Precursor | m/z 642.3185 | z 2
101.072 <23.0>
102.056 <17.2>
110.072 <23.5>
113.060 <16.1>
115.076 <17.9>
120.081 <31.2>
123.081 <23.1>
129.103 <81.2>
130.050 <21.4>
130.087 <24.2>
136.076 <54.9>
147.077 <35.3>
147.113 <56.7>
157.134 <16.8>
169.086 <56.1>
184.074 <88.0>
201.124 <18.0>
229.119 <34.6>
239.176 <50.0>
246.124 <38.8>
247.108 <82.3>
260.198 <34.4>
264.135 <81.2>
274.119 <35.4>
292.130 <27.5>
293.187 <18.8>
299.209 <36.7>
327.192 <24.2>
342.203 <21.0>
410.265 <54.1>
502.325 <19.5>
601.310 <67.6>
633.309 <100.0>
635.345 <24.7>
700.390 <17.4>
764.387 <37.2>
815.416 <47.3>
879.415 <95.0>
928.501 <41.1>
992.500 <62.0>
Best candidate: QYLDEDM(ox)LLK (prob. 99%)
PTMs: oxidation on M7
Monoisotopic mass: 1282.6115 Da
Precursor error: +8.5 ppm
Share of listed intensity explained: 52%
Bond coverage: 6 of 9
Taxon: Mus musculus
Measured neutral mass: 1282.622 Da
Order not fixed by the main ion series: Q1-Y2, D6-L8
What each peak is:
m/z 101.072: a1
m/z 102.056: E immonium
m/z 129.103: y1-H2O
m/z 130.087: y1-NH3
m/z 136.076: Y immonium
m/z 147.113: y1
m/z 260.198: y2
m/z 264.135: a2
m/z 274.119: b2-H2O
m/z 292.130: b2
m/z 633.309: parent-H2O++
m/z 635.345: y5
m/z 700.390: y6-CH4SO
m/z 764.387: y6
m/z 815.416: y7-CH4SO
m/z 879.415: y7
m/z 928.501: y8-CH4SO
m/z 992.500: y8

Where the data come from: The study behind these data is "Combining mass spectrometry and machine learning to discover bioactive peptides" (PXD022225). Biological source: Mus musculus. The sample: material: brain; strain: C57BL/KS; genotype: Lepr db/+; health: lean control; time: age 15 weeks. Protease digestion: not performed. Precursors were fragmented using HCD.